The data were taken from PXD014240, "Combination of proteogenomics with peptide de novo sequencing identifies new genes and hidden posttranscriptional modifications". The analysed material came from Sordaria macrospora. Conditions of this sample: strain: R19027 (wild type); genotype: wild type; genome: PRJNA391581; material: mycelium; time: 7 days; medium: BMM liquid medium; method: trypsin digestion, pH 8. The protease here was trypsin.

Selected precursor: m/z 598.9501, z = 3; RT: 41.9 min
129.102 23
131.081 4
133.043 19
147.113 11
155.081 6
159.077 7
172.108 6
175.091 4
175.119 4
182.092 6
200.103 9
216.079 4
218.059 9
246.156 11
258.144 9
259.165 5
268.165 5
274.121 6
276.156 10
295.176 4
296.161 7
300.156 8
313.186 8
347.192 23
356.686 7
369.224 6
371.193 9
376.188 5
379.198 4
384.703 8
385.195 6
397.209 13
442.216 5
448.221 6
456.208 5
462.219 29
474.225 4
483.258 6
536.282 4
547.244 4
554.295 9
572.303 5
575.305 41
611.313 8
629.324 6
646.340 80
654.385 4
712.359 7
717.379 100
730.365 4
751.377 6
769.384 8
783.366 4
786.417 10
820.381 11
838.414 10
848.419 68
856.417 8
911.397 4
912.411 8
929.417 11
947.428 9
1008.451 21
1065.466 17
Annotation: 147.11 (y1), 276.16 (y2), 347.19 (y3), 462.22 (y4), 575.31 (y5), 646.34 (y6), 717.38 (y7), 848.42 (y8), 1008.45 (y9), 1065.47 (y10), 200.10 (b2), 313.19 (b3), 572.30 (b6), 629.32 (b7), 730.37 (b8), 947.43 (b10), 129.10 (y1-H2O), 258.14 (y2-H2O), 182.09 (b2-H2O), 295.18 (b3-H2O), 296.16 (b3-NH3), 397.21 (b4-NH3), 483.26 (b5-H2O), 554.30 (b6-H2O), 611.31 (b7-H2O), 712.36 (b8-H2O), 769.38 (b9-H2O), 929.42 (b10-H2O), 172.11 (a2), 131.08 (SA-CO internal), 159.08 (SA internal), 218.06 (GC(+57.02) internal), 274.12 (MAA internal), 300.16 (ALD internal), 371.19 (AALD internal), 133.04 (imm(C(cam)))
Putative IDs:
- QAITSAGTGC(+57.02)MAALDAEK, near certain, 99%
PTMs: carbamidomethylation on C10 | Formula: C72H123N21O28S2 | Monoisotopic mass: 1793.8288 Da | Explained intensity: 78% | Backbone bonds with an ion: 14 of 17 | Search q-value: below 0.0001 | Source protein: Thioredoxin reductase (SMACR_01623, A0A8S9A557) | Residues the ladder does not order: Q1-A2, T4-A6